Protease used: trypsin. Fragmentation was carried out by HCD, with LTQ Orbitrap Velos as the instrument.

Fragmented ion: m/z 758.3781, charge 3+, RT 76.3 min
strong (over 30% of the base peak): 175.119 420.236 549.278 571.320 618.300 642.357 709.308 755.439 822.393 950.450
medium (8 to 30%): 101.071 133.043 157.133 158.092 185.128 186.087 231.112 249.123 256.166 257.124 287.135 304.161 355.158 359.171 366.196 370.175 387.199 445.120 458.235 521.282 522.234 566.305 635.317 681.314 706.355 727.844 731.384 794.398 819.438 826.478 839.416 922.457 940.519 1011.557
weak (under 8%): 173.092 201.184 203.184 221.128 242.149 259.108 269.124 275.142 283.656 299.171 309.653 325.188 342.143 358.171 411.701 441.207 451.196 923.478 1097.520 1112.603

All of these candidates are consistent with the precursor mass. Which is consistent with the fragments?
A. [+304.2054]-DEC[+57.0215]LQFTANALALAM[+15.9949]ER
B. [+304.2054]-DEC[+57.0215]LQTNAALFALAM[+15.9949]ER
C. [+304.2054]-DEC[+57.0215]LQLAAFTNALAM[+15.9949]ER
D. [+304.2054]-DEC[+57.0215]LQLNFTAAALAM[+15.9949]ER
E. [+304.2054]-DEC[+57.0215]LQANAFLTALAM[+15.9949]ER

Candidate A, [+304.2054]-DEC[+57.0215]LQFTANALALAM[+15.9949]ER. For the b and y ions, the match counts are 13 for A, 11 for B, 11 for C, 11 for D and 11 for E.

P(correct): 0.99
Identified fragments:
101.071  imm. Q
133.043  imm. C(cam)
157.133  int. AL-CO
158.092  y(1)-NH3
173.092  int. TA
175.119  y(1)
185.128  int. AL
186.087  int. AN
221.128  int. FT-CO
231.112  int. FT-H2O
242.149  int. LQ
249.123  int. FT
256.166  int. ALA
257.124  int. ANA
287.135  y(2)-NH3
299.171  int. NAL
304.161  y(2)
309.653  y(5)-NH3 2+
358.171  int. TANA
387.199  y(3)-CH4SO
420.236  b(1)
451.196  y(3)
458.235  y(4)-CH4SO
521.282  a(2)
522.234  y(4)
549.278  b(2)
571.320  y(5)-CH4SO
618.300  y(5)-NH3
635.317  y(5)
642.357  y(6)-CH4SO
681.314  a(3)
706.355  y(6)
709.308  b(3)
755.439  y(7)-CH4SO
794.398  a(4)
819.438  y(7)
822.393  b(4)
826.478  y(8)-CH4SO
922.457  a(5)
940.519  y(9)-CH4SO
950.450  b(5)
1011.557  y(10)-CH4SO
1097.520  b(6)
1112.603  y(11)-CH4SO